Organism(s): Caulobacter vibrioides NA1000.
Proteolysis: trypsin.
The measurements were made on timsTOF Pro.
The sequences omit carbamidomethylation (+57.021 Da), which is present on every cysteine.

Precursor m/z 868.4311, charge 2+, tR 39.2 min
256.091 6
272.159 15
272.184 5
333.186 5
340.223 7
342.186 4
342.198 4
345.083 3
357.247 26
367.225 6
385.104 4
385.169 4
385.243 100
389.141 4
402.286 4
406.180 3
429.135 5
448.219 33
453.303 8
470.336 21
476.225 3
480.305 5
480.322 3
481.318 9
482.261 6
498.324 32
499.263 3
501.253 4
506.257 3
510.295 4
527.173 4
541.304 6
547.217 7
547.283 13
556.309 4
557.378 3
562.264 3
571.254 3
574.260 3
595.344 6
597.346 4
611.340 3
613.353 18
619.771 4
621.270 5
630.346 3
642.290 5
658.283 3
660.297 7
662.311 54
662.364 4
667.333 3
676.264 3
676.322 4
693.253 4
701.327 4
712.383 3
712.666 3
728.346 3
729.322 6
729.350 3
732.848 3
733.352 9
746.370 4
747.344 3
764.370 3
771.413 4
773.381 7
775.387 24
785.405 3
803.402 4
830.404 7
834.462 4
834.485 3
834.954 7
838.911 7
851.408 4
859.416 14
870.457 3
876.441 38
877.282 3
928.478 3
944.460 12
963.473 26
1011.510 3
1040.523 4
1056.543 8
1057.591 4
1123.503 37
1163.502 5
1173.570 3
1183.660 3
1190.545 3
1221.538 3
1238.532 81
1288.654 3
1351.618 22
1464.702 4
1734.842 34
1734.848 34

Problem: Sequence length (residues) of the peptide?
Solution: The peptide is 16 residues long.

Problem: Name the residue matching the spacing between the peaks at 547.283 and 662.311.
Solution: Taking the difference yields 115.028, in agreement with aspartate (D), residue mass 115.027.

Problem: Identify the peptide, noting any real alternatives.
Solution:
* SALLIDCSTIDVDSAR [very high, 99%]

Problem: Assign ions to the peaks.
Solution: 333.186: y3, 448.219: y4, 547.283: y5, 662.311: y6, 775.387: y7, 876.441: y8, 963.473: y9, 1123.503: y10, 562.264: y10^2, 1238.532: y11, 619.771: y11^2, 1351.618: y12, 676.322: y12^2, 1464.702: y13, 732.848: y13^2, 272.159: b3, 385.243: b4, 498.324: b5, 613.353: b6, 773.381: b7, 1288.654: b12, 480.322: b5-H2O, 595.344: b6-H2O, 1056.543: b10-H2O, 357.247: a4, 470.336: a5, 859.416: precursor-H2O^2

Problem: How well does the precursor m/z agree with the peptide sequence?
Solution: Using the theoretical m/z of 868.4302, one obtains an error of +1.1 ppm.